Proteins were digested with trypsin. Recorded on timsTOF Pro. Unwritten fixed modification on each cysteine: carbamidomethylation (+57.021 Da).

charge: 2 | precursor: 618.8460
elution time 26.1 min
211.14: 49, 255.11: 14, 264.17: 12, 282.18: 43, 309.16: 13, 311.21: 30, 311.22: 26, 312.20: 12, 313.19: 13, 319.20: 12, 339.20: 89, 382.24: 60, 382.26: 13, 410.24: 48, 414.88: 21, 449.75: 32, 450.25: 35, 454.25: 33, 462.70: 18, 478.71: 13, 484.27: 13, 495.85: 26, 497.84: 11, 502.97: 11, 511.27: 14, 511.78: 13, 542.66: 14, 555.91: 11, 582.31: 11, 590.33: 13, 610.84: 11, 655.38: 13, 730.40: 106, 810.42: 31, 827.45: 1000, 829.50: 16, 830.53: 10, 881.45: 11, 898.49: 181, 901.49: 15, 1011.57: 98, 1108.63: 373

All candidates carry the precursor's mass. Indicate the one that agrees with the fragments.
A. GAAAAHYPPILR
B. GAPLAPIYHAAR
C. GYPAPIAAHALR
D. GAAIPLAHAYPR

The answer is GAPLAPIYHAAR, option B. Totals of matched b and y ions: 2 for A, 10 for B, 1 for C and 5 for D.

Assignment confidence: 99%
Interpreted peaks: int(APL) = 282.18, a4+ = 311.21, b4+ = 339.20, a5+ = 382.24, b5+ = 410.24, y8++ = 449.75, y4+ = 454.25, int(PIYH) = 511.27, y11++ = 590.33, int(PLAPIY) = 655.38, y6+ = 730.40, y7-NH3+ = 810.42, y7+ = 827.45, y8-NH3+ = 881.45, y8+ = 898.49, y9+ = 1011.57, y10+ = 1108.63